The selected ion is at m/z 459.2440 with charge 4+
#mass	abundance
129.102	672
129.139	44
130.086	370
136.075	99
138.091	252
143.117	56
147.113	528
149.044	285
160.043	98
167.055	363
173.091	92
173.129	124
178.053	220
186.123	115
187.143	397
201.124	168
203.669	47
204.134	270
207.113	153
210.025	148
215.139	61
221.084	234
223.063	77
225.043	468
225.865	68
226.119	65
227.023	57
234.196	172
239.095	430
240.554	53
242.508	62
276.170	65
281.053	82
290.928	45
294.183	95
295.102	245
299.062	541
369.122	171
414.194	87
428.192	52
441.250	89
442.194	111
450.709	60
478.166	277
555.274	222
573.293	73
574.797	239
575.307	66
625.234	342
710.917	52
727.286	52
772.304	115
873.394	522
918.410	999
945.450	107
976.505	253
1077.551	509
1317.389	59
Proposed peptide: DKEISIATASRDETIGK 0.90
Modifications: none | Monoisotopic mass: 1832.9480 Da | Explained intensity: 30% | Protein match: Flotillin (SAMN05444388_10855, A0A1M5R9L7) | Protein's organism: Flavobacterium johnsoniae | Observed mass: 1832.947 Da | Order taken from the database: D1-S5, A9-I15
Identified fragments: 129.102 [y1-H2O], 130.086 [y1-NH3], 147.113 [y1], 186.123 [y2-H2O], 201.124 [y4-NH3 2+], 204.134 [y2], 226.119 [b2-H2O], 555.274 [b5-H2O], 573.293 [b5], 574.797 [y11 2+], 976.505 [y9], 1077.551 [y10]

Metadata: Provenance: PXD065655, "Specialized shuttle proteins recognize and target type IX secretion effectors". Organism: Flavobacterium johnsoniae. Sample details: strain: CJ1827 (streptomycin-resistant derivative of ATCC 17061); material: cell lysate; medium: Casitone Yeast Extract (CYE); extract: anti-GFP co-immunoprecipitation after DSSO cross-linking. Enzyme used for proteolysis: trypsin. Data acquired on Q Exactive Plus. The software merged each recognised isotope cluster into one peak at charge 1.